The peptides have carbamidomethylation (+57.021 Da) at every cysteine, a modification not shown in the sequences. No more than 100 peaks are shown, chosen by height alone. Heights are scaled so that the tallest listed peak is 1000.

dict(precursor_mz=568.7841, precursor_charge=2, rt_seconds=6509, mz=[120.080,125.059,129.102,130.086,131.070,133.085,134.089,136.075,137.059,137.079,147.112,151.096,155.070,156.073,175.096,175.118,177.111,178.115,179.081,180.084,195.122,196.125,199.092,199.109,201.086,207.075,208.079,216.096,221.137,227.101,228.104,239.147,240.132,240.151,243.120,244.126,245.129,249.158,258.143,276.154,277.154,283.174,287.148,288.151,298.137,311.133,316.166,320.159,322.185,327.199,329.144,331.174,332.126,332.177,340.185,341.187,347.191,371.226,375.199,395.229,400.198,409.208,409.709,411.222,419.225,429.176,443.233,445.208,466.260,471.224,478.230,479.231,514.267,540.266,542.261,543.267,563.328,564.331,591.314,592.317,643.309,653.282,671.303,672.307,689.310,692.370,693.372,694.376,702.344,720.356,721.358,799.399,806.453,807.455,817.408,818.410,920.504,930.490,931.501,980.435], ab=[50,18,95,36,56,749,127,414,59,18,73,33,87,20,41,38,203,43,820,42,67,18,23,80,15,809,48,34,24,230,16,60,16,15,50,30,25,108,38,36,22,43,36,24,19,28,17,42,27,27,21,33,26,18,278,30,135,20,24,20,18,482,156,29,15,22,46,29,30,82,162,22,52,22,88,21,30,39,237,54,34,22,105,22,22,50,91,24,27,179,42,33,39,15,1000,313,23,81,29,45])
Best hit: (carb)-YLPELMAEK - 99%
Mass error: -4.1 ppm
Assigned peaks:
y1-18: 129.102
y1-17: 130.086
Y immonium: 136.075
Y immonium iso1: 137.079
y1: 147.112
a1: 179.081
a1 iso1: 180.084
internal-AE: 201.086
b1: 207.075
b1 iso1: 208.079
internal-PE: 227.101
internal-PE iso1: 228.104
internal-LM: 245.129
y2-18: 258.143
y2: 276.154
internal-LMA: 316.166
b2: 320.159
internal-MAE: 332.126
internal-LPE: 340.185
internal-LPE iso1: 341.187
y3: 347.191
y7-18^2: 400.198
y7^2: 409.208
y7^2 iso1: 409.709
internal-ELMA: 445.208
internal-PELM: 471.224
y4: 478.230
y4 iso1: 479.231
internal-PELMA: 542.261
internal-PELMA iso1: 543.267
y5: 591.314
y5 iso1: 592.317
internal-PELMAE: 671.303
internal-PELMAE iso1: 672.307
y6-18: 702.344
y6: 720.356
y6 iso1: 721.358
y7-18: 799.399
y7: 817.408
y7 iso1: 818.410
y8: 930.490
y8 iso1: 931.501

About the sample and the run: Derived from Homo sapiens. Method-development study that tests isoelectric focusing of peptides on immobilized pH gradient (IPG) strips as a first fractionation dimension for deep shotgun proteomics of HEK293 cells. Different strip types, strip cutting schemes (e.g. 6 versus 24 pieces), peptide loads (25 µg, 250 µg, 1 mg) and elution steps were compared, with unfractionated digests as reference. Conditions of this sample: run type: fraction series; strain: HEK293; material: cells; dose: 1 mg peptide; fraction: 01. The digest was prepared with trypsin. Fragmentation was done with HCD.